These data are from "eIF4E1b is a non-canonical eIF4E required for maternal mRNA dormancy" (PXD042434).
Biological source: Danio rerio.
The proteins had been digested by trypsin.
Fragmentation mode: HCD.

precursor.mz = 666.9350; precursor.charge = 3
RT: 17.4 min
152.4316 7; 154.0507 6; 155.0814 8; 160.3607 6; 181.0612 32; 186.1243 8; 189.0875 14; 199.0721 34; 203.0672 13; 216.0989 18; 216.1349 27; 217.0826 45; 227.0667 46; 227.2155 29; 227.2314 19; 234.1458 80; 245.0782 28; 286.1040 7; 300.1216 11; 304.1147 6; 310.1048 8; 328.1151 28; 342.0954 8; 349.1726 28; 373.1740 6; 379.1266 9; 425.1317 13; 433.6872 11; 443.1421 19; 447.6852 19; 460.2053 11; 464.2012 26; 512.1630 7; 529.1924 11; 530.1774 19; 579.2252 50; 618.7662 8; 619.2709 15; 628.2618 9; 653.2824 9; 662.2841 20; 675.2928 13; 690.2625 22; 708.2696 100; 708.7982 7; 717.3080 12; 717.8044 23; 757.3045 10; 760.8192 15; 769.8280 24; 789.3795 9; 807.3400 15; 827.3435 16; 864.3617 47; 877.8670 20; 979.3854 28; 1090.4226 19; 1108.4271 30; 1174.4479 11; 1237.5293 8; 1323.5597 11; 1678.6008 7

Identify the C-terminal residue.
Lysine, written K.

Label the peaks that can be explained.
234.1458 y2; 349.1726 y3; 464.2012 y4; 579.2252 y5; 708.2696 y6; 807.3400 y7; 864.3617 y8; 979.3854 y9; 1108.4271 y10; 618.7662 y11(2+); 1323.5597 y12; 662.2841 y12(2+); 769.8280 y14(2+); 827.3435 y15(2+); 877.8670 y16(2+); 245.0782 b2; 216.1349 y2-18; 690.2625 y6-18; 1090.4226 y10-18; 653.2824 y12-18(2+); 717.3080 y13-18(2+); 717.8044 y13-17(2+); 760.8192 y14-18(2+); 227.0667 b2-18; 328.1151 b3-18; 443.1421 b4-18; 530.1774 b5-18; 1174.4479 b11-18; 217.0826 a2; 203.0672 DS internal; 216.0989 SQ internal; 286.1040 TDS-18 internal; 304.1147 TDS internal; 373.1740 KED internal; 460.2053 SKED internal

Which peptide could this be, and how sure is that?
EDTDSQSKEDGVEDDDSK [very high]

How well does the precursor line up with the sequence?
Taking 666.9347 as the calculated m/z, the error equals +0.5 ppm.

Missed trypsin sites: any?
Yes: after K8 (1 in all).

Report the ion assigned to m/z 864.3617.
That's y8 at m/z 864.3617, in other words the last 8 residues (GVEDDDSK), charge 1+.